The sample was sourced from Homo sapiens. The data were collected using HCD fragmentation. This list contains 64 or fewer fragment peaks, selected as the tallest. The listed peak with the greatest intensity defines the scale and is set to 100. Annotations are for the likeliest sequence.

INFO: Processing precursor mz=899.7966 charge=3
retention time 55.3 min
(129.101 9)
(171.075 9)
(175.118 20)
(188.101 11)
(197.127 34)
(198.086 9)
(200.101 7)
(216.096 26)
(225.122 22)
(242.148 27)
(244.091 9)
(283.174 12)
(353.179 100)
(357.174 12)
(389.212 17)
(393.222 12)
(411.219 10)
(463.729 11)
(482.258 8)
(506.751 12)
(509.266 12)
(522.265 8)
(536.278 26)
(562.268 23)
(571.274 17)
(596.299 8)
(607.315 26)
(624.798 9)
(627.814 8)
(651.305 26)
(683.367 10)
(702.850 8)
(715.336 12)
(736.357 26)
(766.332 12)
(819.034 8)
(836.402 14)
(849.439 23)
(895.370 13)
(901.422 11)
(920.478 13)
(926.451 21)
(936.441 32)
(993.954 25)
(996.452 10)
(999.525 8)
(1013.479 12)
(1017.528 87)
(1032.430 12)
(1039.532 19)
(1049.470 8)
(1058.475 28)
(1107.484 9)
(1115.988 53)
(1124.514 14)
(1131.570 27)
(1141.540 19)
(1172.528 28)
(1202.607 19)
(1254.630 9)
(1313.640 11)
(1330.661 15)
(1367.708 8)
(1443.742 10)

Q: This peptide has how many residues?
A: 26 residues.

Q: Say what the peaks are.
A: y10 1017.528, y11 1131.570, int QI 242.148, b2 216.096, y5 536.278, y6 607.315, y7 736.357, y8 849.439, b11-H2O^2 562.268, y12 1202.607, b11 1141.540, b11^2 571.274, y4 389.212, y13 1330.661, b11-NH3 1124.514, y9 920.478, y10^2 509.266, int PGK 283.174, b10 1013.479, int DQI 357.174, y13-NH3 1313.640, a2 188.101, int PALE 411.219, y14 1443.742, b10-NH3 996.452, b2-H2O 198.086, y1-H2O 129.101, int DQ 244.091, b12 1254.630, b12^2 627.814, b13 1367.708, int PALEA 482.258, y10-H2O 999.525, int QA 200.101

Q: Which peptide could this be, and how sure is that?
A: QSPGKGTLEDQIIQANPALEAFGNAK
Probability: 0.99

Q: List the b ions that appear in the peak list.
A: b2, b10, b11, b12 and b13.

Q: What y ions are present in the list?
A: y4, y5, y6, y7, y8, y9, y10, y11, y12, y13 and y14.

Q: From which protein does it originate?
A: Myosin-7 (MYH7, P12883), residues 209 to 234.

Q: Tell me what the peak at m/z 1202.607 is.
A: m/z 1202.607: y12, the last 12 residues (ANPALEAFGNAK), charge 1+.